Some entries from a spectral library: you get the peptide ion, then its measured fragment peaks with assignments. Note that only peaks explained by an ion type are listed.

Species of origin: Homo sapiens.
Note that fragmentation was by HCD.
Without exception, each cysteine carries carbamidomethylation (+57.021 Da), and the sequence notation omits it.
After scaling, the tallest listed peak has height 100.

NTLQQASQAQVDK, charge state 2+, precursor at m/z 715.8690
101.0721 17 Q immonium
129.1032 21 y1-H2O
130.0872 15 y1-NH3
147.1136 34 y1
188.1038 51 a2
198.0883 32 b2-H2O
200.1043 4 int QA
215.1403 5 int TL
216.0988 96 b2
228.1357 7 int QV
242.1517 18 int LQ
245.1143 100 y2-NH3
262.1409 36 y2
301.1886 7 a3
311.1727 32 b3-H2O
312.1573 6 b3-NH3
329.1842 25 b3
361.2103 24 y3
370.2096 6 int LQQ
439.2302 5 b4-H2O
457.2447 16 b4
472.2428 6 y4-NH3
489.2700 20 y4
542.7755 27 y10-H2O++
560.3080 32 y5
585.3027 8 b5
656.3373 5 b6
671.3408 5 y6-NH3
688.3668 14 y6
775.3973 65 y7
846.4347 90 y8
956.4780 6 y9-H2O
957.4683 32 y9-NH3
974.4944 84 y9
1084.5503 6 y10-H2O
1085.5287 51 y10-NH3
1102.5531 60 y10
1215.6411 24 y11
Confidence: confident, 99%